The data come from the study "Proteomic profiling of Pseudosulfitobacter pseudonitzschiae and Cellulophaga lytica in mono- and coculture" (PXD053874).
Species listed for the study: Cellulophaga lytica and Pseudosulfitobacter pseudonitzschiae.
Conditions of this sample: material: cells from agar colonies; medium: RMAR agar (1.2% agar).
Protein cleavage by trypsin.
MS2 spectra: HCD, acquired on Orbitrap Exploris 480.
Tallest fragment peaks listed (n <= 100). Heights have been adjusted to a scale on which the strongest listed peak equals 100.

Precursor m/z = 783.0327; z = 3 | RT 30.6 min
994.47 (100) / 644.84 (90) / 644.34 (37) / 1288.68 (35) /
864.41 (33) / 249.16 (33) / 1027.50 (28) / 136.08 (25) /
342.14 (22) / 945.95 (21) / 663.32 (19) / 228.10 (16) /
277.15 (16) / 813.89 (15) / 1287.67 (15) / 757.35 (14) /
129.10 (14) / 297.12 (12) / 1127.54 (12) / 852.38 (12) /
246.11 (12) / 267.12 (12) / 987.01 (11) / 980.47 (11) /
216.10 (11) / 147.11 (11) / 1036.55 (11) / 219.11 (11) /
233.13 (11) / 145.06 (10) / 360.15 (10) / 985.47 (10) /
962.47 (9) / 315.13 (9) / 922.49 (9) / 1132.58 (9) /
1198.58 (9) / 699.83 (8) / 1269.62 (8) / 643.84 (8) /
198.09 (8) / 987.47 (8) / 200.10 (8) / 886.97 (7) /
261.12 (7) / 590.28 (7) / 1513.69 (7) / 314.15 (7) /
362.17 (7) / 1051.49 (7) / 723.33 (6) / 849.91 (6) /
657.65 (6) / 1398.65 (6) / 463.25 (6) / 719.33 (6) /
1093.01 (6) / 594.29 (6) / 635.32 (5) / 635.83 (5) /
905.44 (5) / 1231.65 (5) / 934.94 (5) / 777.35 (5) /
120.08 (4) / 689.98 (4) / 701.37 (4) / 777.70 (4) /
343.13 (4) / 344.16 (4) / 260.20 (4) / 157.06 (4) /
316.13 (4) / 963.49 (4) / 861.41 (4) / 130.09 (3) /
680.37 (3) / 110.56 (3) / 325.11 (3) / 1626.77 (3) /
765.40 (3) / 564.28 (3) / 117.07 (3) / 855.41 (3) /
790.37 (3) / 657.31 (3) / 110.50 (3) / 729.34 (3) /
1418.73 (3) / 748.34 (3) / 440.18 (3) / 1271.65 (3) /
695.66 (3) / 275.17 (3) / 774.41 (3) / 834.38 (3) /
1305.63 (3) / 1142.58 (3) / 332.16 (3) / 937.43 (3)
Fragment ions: 147.11 [y1 +K] | 275.17 [y2 +Q] | 463.25 [y4 +TS] | 594.29 [y5 +M] | 723.33 [y6 +E] | 362.17 [y6^2+] | 852.38 [y7 +E] | 980.47 [y8 +K] | 1127.54 [y9 +F] | 564.28 [y9^2+] | 1198.58 [y10 +A] | 1269.62 [y11 +A] | 635.32 [y11^2+] | 1398.65 [y12 +E] | 699.83 [y12^2+] | 1513.69 [y13 +D] | 757.35 [y13^2+] | 1626.77 [y14 +L] | 813.89 [y14^2+] | 864.41 [y15^2+ +T] | 945.95 [y16^2+ +Y] | 994.47 [y17^2+ +P] | 1051.49 [y18^2+ +N] | 145.06 [b2 +SG] | 246.11 [b3 +T] | 360.15 [b4 +N] | 129.10 [y1-H2O] | 130.09 [y1-NH3] | 834.38 [y7-H2O] | 962.47 [y8-H2O] | 748.34 [y13-H2O^2+] | 855.41 [y15-H2O^2+] | 937.43 [y16-NH3^2+] | 985.47 [y17-H2O^2+] | 1093.01 [y19-H2O^2+] | 228.10 [b3-H2O] | 342.14 [b4-H2O] | 343.13 [b4-NH3] | 440.18 [b5-NH3] | 117.07 [a2] | 332.16 [a4] | 777.35 [precursor-NH3^3+] | 198.09 [internal TN-H2O] | 216.10 [internal TN] | 219.11 [internal AF] | 233.13 [internal PY-CO] | 261.12 [internal PY] | 590.28 [internal PYTLD] | 719.33 [internal PYTLDE] | 120.08 [imm F] | 136.08 [imm Y]
Call: SGTNPYTLDEAAFKEEMTSQK
Certainty: secure
Runners-up: none
PTMs: none
Formula: C100H155N25O38S
Error: +3.3 ppm
Explained intensity: 52%
Bonds covered: 18 of 20
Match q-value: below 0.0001
Protein: Redoxin domain protein (Celly_2586, F0RIQ9)
Neutral mass: 2346.076 Da
Order not shown by the fragments: S1-G2, T18-S19